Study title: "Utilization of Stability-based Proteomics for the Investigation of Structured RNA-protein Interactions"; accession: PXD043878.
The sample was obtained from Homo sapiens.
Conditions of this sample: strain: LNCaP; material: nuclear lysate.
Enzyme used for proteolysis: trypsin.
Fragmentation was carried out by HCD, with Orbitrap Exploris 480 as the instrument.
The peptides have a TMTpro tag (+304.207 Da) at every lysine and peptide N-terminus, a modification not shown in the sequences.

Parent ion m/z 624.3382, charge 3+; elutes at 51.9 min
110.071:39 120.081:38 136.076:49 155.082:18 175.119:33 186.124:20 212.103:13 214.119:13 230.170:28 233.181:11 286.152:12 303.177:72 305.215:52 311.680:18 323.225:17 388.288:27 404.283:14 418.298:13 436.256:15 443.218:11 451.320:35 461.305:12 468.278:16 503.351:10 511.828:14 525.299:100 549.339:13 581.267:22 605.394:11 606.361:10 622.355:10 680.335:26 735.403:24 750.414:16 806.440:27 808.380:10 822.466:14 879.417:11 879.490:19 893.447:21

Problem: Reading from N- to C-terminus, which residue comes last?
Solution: Arginine, i.e. R.

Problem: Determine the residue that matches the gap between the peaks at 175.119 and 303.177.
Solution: The interval measures 128.058 and matches glutamine (Q), residue mass 128.059.

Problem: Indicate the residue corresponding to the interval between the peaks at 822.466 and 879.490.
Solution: The observed gap, 57.024, agrees with the residue mass of glycine (G), 57.021.

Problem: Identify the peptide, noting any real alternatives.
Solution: YGPLSGVNVVYDQR 0.99

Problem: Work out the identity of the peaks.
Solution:
525.299	b2
303.177	y2
305.215	whole tag
136.076	imm(Y)
175.119	y1
680.335	y5
581.267	y4
893.447	y7
186.124	int(VN-CO)
879.490	b6
155.082	int(GP)
468.278	b1
822.466	b5
214.119	int(VN)
286.152	y2-NH3
622.355	b3

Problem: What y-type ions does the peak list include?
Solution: y1, y2, y4, y5 and y7.